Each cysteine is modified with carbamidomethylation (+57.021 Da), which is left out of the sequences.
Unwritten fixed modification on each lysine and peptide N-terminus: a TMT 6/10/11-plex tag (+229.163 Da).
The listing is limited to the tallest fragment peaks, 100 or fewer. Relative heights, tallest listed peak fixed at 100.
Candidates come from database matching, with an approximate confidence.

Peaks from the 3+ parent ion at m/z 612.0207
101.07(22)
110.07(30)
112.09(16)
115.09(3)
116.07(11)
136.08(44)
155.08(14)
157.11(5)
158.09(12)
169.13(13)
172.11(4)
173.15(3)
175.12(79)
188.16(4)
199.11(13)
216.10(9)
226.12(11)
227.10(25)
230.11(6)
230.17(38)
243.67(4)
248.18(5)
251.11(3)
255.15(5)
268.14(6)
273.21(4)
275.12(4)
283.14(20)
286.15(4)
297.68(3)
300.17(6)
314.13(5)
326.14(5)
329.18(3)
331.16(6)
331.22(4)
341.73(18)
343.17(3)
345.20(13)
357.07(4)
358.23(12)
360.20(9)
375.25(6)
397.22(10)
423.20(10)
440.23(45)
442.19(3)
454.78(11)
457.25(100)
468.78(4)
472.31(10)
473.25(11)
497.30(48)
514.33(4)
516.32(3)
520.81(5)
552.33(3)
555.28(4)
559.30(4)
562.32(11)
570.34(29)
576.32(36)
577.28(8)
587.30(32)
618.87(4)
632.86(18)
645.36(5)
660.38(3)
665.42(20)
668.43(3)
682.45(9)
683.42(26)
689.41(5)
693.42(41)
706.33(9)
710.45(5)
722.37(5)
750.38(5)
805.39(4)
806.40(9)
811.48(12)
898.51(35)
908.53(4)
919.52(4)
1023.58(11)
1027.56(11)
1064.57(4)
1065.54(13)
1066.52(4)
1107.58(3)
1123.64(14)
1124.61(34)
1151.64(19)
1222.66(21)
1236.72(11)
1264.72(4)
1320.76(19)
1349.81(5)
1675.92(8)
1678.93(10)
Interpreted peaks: 175.12 is y1 +R; 360.20 is y3 +GQ; 457.25 is y4 +P; 570.34 is y5 +L; 683.42 is y6 +L; 811.48 is y7 +Q; 898.51 is y8 +S; 1027.56 is y9 +E; 1124.61 is y10 +P; 358.23 is b1 +Q; 514.33 is b2 +R; 710.45 is b4 +PV; 468.78 is b6 2+ +PE; 1023.58 is b7 +S; 1151.64 is b8 +Q; 576.32 is b8 2+; 1264.72 is b9 +L; 632.86 is b9 2+; 689.41 is b10 2+ +L; 157.11 is y1-H2O; 158.09 is y1-NH3; 286.15 is y2-NH3; 343.17 is y3-NH3; 440.23 is y4-NH3; 1107.58 is y10-NH3; 497.30 is b2-NH3; 297.68 is b3-NH3 2+; 693.42 is b4-NH3; 919.52 is b6-NH3; 682.45 is a4; 1123.64 is a8; 1236.72 is a9; 155.08 is internal PG; 199.11 is internal PE-CO; 216.10 is internal SQ; 227.10 is internal PE; 283.14 is internal PGQ; 314.13 is internal PES; 329.18 is internal SQL; 442.19 is internal PESQ; 555.28 is internal PESQL; 101.07 is immonium Q; 112.09 is immonium R-NH3; 230.17 is tag ion
Potential peptides:
1) QRPVPESQLLPGQR 0.99
Modifications: only the fixed ones; Formula: C77[13C]4H137N24[15N]O23; Precursor mass error: -1.1 ppm; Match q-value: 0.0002; Source protein: Tyrosine-protein kinase Lyn (LYN, P07948); Residues: 42-55; Organism: Homo sapiens; Measured neutral mass: 1833.040 Da; Termini: one end was not made by the enzyme

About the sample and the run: The sample material stems from Homo sapiens. Sample details: material: lysate mix of HEK293, K-562, HepG2 cells and placenta; method: kinobeads pull-down, TMT labelled. The sample was digested using trypsin.